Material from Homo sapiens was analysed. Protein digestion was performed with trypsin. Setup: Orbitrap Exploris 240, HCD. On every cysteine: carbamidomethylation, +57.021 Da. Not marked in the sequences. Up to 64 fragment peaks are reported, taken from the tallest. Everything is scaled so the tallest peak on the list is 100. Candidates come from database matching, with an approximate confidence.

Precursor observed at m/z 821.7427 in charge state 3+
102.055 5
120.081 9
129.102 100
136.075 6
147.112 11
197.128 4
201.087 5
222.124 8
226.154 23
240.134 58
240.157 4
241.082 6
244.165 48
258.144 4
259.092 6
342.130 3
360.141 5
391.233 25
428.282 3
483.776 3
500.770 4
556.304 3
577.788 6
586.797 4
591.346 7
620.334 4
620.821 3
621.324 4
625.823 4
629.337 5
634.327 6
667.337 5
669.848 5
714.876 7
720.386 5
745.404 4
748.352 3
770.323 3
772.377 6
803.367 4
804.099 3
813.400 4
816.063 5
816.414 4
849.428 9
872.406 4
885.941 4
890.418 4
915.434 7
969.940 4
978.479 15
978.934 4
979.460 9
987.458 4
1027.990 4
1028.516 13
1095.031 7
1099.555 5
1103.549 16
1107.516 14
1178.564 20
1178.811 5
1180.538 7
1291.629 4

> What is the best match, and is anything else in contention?
EKPKSDKTEEIAEEEETVFPK
How sure: near certain

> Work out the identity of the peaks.
y1-18 = 129.10; b2-18 = 240.13; y2 = 244.17; y3 = 391.23; y2-18 = 226.15; y10 = 1178.56; y19(2+) = 1103.55; y8 = 978.48; y9 = 1107.52; y1 = 147.11; y7 = 849.43; F immonium = 120.08; y19-17(2+) = 1095.03; y5 = 591.35; int. EE = 259.09; b11-18(2+) = 634.33; int. EE-18 = 241.08; b10-18(2+) = 577.79; int. TEE = 360.14; y6 = 720.39; a1 = 102.06; b12-18(2+) = 669.85; int. AE = 201.09; precursor-17(3+) = 816.06; b6-18 = 667.34; b10(2+) = 586.80; y11 = 1291.63; b15(2+) = 872.41; b2 = 258.14; b17-17(2+) = 978.93; b17(2+) = 987.46; b18-18(2+) = 1027.99; int. TEE-18 = 342.13; int. PKSDK = 556.30

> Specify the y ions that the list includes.
y1, y2, y3, y5, y6, y7, y8, y9, y10, y11 and y19.

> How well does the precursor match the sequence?
A theoretical m/z of 821.7428 puts the error at -0.1 ppm.